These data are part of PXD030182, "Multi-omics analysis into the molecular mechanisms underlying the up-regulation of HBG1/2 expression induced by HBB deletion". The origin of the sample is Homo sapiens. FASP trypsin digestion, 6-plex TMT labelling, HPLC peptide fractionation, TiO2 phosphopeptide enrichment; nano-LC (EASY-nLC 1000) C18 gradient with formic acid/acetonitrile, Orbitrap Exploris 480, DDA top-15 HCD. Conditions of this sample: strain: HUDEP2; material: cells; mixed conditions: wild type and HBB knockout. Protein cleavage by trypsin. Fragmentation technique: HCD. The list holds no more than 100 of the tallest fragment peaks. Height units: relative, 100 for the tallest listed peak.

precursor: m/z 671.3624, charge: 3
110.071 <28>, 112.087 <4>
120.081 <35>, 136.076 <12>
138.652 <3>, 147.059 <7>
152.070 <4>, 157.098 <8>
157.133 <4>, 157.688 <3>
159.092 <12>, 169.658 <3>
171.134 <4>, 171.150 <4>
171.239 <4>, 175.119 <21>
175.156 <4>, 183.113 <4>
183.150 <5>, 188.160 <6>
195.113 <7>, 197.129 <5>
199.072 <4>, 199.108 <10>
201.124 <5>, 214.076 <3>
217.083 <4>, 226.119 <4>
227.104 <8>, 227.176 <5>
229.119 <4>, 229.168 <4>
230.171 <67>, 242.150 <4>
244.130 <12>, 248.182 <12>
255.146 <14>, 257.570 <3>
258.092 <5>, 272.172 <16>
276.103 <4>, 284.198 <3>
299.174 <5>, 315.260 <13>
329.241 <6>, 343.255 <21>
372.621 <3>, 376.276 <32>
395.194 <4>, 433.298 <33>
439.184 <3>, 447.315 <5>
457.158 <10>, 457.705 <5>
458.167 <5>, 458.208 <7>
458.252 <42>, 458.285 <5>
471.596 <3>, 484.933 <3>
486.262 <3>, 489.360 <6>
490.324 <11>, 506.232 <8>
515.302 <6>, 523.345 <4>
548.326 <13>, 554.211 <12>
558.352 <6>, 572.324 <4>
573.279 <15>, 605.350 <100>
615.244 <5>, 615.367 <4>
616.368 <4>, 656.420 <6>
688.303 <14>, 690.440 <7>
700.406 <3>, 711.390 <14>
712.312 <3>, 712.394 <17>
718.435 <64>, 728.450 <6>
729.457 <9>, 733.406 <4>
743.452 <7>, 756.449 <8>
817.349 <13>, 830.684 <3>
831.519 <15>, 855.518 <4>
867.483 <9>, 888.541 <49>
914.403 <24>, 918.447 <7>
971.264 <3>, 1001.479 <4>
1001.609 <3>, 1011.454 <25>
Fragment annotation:
mz,ion
112.087,imm R-NH3
120.081,imm F
159.092,imm W
175.119,y1
195.113,int(PP)
199.108,int(PE-CO)
201.124,int(DL-CO)
227.104,int(PE)
227.176,int(LI)
229.119,int(DL)
230.171,whole tag
255.146,y2-NH3
272.172,y2
284.198,int(LIG)
315.260,a1
343.255,b1
439.184,int(PPED)
457.158,int(PEDD)
457.705,y7++
458.252,y3
490.324,b2
506.232,y8++
554.211,int(PPEDD)
573.279,y4
605.350,b3
688.303,y5
690.440,a4
718.435,b4
817.349,y6
831.519,b5
888.541,b6
914.403,y7
1011.454,y8
Candidate sequences: {"[TMT6plex]-IFDLIGLPPEDDWPR": "99%"}
Mods: a TMT 6/10/11-plex tag on the N-terminus
Molecular formula: C92[13C]4H143N20[15N]O26
Cleavages seen: 14 of 14
Protein: Cyclin-dependent kinase 4 (CDK4, P11802)
Observed mass: 2011.065 Da